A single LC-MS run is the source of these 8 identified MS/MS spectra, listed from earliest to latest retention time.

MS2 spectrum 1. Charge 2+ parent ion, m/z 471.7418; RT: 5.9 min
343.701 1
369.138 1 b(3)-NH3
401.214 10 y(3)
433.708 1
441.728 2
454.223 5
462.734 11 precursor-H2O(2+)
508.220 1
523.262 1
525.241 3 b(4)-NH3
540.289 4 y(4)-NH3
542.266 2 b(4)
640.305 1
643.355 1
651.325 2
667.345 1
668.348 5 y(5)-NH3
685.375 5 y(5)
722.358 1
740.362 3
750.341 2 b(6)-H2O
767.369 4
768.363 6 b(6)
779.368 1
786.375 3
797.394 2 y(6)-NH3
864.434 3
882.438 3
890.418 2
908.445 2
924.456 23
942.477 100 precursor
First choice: QEQRPER
Estimated confidence: firm, 98%
Molecular formula: C37H63N15O14
Precursor mass error: +1.2 ppm
Bonds covered: 3 of 6
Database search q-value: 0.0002
Residues whose order the peaks leave open: Q1-E2, Q3-R4, P5-E6

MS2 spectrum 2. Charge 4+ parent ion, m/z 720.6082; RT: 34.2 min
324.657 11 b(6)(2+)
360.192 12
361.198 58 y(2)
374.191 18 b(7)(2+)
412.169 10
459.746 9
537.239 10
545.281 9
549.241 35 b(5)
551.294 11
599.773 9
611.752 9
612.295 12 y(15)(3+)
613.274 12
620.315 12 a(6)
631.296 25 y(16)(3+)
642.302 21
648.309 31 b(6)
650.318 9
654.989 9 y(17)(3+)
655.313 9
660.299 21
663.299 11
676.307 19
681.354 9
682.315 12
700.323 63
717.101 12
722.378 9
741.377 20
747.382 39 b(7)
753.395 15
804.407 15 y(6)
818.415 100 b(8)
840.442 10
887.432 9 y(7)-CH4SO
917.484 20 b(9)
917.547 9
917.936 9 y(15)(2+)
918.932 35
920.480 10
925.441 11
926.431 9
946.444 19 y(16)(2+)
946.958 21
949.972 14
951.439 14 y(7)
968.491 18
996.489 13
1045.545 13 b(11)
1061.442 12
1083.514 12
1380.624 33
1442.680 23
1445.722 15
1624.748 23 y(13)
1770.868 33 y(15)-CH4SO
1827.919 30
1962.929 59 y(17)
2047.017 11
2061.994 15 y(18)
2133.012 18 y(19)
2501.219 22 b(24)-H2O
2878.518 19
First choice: HPDQAVVAVAGPIDHGQVHM[+15.9949]TNLDWR
Estimated confidence: good, 90%
Molecular formula: C125H191N39O38S
Precursor mass error: +3.6 ppm
Bonds covered: 11 of 25
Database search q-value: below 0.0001
Residues whose order the peaks leave open: H1-A5, P12-I13, D14-H19, T21-D24, W25-R26

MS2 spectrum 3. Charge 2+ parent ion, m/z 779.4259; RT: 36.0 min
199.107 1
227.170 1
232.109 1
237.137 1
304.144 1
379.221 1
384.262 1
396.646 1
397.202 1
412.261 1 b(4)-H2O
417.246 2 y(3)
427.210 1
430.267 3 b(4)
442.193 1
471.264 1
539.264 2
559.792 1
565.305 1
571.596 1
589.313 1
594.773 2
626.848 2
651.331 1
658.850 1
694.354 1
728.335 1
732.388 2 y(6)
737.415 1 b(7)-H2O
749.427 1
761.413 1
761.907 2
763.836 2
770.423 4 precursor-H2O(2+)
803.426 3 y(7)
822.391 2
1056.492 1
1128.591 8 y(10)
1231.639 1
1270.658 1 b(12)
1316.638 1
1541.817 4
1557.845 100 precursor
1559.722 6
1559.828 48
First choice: KISTPVEAVTDELR
Estimated confidence: good, 90%
Molecular formula: C67H116N18O24
Precursor mass error: -2.4 ppm
Bonds covered: 5 of 13
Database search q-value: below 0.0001
Residues whose order the peaks leave open: K1-T4, P5-E7, V9-D11, L13-R14

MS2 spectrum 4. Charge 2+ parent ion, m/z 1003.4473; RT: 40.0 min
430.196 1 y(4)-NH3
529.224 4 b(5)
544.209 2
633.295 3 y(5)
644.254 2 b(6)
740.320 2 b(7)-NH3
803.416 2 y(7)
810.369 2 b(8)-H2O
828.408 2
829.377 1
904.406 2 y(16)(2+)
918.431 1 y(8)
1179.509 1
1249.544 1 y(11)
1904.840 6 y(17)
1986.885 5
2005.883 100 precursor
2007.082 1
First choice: TPDQSDLAEMDGLWNDAK
Estimated confidence: good, 90%
Molecular formula: C84H128N22O33S
Precursor mass error: +3.3 ppm
Bonds covered: 8 of 17
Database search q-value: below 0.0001
Residues whose order the peaks leave open: D3-S5, A8-M10, G12-L13, W14-K18

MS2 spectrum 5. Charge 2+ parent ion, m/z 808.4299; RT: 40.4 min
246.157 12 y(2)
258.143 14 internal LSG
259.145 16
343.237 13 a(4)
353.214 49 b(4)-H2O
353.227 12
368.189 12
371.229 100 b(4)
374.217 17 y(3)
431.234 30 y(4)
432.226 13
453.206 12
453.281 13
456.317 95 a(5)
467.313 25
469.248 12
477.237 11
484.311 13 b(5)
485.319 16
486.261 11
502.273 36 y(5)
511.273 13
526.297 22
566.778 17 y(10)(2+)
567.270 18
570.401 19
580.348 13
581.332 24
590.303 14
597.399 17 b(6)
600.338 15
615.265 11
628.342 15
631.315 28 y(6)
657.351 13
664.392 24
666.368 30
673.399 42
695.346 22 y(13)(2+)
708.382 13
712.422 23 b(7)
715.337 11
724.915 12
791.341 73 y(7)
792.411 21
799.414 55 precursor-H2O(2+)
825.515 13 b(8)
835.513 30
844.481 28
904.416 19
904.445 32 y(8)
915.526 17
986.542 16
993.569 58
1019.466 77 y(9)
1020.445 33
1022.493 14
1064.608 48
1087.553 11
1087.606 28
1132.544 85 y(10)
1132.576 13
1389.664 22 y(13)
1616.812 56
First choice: LLSGIIDLC[+57.0215]EAGQAR
Estimated confidence: firm, 99%
Molecular formula: C68H118N20O23S
Precursor mass error: +3.3 ppm
Bonds covered: 11 of 14
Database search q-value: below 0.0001
Residues whose order the peaks leave open: S3-G4, A14-R15

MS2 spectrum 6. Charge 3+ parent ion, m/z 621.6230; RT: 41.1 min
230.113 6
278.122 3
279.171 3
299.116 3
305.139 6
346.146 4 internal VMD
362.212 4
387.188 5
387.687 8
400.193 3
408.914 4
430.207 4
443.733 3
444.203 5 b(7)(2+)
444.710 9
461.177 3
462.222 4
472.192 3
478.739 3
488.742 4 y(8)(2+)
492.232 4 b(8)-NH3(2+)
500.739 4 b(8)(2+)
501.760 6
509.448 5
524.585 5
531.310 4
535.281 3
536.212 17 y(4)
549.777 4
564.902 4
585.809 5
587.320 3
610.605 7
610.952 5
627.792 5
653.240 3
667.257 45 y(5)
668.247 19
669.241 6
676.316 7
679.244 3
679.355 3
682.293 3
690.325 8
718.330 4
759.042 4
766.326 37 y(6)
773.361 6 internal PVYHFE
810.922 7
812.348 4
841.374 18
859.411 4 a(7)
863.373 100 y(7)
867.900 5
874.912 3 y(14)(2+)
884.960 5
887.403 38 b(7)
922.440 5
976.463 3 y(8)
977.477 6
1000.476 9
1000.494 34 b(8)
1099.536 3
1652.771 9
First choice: NPVYHFEIPVMDMDR
Estimated confidence: good, 90%
Molecular formula: C83H123N21O24S2
Precursor mass error: -1.0 ppm
Bonds covered: 6 of 14
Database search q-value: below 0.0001
Residues whose order the peaks leave open: P2-E7, D12-R15

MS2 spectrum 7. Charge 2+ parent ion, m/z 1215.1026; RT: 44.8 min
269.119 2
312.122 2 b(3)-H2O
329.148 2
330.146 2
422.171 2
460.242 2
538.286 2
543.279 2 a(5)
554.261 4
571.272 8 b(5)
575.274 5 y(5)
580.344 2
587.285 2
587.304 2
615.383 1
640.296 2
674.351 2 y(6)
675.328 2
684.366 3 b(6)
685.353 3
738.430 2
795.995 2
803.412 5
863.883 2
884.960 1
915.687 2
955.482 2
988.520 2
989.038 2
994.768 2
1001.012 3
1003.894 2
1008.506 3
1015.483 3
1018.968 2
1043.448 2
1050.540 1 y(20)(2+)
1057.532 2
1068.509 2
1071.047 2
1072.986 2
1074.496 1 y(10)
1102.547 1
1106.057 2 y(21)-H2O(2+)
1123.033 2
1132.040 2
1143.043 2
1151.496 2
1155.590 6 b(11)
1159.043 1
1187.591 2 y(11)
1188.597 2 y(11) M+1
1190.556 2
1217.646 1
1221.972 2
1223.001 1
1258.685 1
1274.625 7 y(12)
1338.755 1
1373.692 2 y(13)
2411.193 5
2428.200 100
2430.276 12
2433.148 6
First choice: EAEQLISDGLVSIDGEVVEDVGR
Estimated confidence: good, 90%
Molecular formula: C102H169N27O41
Precursor mass error: -2.6 ppm
Bonds covered: 9 of 22
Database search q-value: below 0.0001
Residues whose order the peaks leave open: E1-E3, Q4-L5, S7-L10, D14-V17, E19-R23

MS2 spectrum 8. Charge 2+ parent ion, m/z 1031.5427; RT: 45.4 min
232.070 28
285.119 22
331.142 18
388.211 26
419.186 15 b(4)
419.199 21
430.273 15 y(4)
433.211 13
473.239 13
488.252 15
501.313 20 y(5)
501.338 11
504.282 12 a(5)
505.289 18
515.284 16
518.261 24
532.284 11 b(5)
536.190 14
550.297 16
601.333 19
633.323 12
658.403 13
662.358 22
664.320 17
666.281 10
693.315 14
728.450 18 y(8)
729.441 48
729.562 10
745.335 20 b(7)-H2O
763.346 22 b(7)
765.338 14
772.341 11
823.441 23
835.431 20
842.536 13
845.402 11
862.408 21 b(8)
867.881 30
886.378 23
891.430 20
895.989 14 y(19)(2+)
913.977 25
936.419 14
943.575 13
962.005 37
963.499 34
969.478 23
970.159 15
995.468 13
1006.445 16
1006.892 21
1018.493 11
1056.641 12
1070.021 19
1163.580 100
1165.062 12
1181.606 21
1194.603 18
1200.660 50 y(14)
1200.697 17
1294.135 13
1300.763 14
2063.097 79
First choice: VDGFIC[+57.0215]AVGSGGTLAGVAAALR
Estimated confidence: good, 90%
Molecular formula: C89H148N26O28S
Precursor mass error: +1.5 ppm
Bonds covered: 8 of 21
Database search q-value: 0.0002
Residues whose order the peaks leave open: V1-G3, C6-A7, G9-L14, A15-V17, A19-R22

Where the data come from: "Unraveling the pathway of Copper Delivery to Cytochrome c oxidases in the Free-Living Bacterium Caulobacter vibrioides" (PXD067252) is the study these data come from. The sample was taken from Caulobacter vibrioides NA1000. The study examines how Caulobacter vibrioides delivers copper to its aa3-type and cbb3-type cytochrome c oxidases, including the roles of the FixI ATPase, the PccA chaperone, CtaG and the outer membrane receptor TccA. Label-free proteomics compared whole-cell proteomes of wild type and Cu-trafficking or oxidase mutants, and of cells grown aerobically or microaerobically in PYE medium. The sample: strain: NA1000; material: whole cells. The protease here was trypsin. Instrument of acquisition: timsTOF Pro.